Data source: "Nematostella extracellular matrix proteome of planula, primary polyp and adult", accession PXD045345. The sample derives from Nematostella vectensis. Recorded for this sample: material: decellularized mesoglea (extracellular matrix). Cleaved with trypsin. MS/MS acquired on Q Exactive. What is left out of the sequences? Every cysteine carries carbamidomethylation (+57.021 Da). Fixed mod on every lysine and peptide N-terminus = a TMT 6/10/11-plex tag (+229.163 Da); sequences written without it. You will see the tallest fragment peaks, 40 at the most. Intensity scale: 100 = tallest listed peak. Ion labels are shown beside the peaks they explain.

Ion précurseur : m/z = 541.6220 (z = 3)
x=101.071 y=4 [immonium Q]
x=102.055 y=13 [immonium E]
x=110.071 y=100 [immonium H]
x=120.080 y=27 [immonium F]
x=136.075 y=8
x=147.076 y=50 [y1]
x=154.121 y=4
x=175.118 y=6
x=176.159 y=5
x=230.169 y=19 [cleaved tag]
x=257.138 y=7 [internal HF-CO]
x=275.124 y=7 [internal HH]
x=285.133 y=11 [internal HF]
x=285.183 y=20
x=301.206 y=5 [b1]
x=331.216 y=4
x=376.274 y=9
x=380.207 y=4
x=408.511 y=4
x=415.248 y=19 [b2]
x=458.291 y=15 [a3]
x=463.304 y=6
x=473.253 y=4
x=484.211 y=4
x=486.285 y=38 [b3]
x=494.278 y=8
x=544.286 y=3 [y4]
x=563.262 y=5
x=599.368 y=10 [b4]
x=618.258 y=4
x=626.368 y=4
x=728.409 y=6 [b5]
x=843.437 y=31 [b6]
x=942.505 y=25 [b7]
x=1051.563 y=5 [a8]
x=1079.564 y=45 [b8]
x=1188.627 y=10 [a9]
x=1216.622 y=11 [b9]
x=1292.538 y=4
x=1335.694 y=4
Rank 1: ANALEDVHHFIQ (confidence 99%)
PTMs: only the fixed ones
Formula: C70[13C]4H112N19[15N]O21
Mass error: +1.6 ppm
Backbone bonds with an ion: 10 of 11
From protein: PITH domain-containing protein (NEMVEDRAFT_v1g172171, A7SMN4)
Residues: 200-211
Measured neutral mass: 1621.844 Da
Residues whose order the peaks leave open: F10-I11